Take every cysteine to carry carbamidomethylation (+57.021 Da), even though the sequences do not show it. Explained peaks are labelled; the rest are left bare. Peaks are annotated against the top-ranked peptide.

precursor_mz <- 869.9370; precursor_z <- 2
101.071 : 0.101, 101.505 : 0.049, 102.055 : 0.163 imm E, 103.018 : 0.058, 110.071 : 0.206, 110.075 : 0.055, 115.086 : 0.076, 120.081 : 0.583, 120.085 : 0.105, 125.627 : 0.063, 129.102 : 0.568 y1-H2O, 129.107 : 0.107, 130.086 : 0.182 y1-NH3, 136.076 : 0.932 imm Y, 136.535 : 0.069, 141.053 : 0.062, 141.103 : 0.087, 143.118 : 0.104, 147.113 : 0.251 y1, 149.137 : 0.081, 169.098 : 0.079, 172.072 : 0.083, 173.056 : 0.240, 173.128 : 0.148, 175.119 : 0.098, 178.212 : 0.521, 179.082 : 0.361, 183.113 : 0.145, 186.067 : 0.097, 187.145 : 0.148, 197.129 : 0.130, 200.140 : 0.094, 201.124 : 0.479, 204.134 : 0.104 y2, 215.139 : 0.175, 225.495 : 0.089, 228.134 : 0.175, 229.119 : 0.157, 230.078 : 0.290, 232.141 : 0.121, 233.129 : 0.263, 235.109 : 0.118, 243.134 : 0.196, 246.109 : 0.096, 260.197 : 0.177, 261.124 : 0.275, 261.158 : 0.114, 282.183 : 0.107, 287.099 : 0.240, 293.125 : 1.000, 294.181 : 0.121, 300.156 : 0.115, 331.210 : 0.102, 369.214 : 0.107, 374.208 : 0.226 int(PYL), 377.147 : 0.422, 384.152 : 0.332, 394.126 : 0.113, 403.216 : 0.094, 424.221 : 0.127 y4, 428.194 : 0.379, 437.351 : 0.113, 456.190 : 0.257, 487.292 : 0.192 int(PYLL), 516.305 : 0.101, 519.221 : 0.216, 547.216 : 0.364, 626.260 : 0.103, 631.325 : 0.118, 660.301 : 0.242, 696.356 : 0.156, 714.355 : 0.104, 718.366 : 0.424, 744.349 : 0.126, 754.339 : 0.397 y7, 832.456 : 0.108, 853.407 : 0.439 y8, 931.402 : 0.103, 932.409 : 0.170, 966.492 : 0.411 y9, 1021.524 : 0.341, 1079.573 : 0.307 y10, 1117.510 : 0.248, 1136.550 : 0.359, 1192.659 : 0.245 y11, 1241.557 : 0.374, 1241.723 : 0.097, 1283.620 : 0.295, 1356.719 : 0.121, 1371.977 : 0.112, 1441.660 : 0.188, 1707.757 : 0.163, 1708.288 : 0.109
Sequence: (ac)-EN(deam)PYLLIVSENGYGK (90%)
Modified residues: acetylation on the N-terminus and deamidation on N2 | Formula: C79H119N17O27 | Monoisotopic mass: 1737.8461 Da | Mass error: +7.7 ppm | Matched intensity: 23% | Measured neutral mass: 1737.859 Da

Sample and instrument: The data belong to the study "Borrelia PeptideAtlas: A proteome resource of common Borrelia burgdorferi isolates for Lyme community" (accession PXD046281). Derived from Borreliella burgdorferi. Experimental condition: run type: fraction series; strain: B31-5A4; extract: total proteome, high pH reversed-phase fractionation; fraction: fraction 14.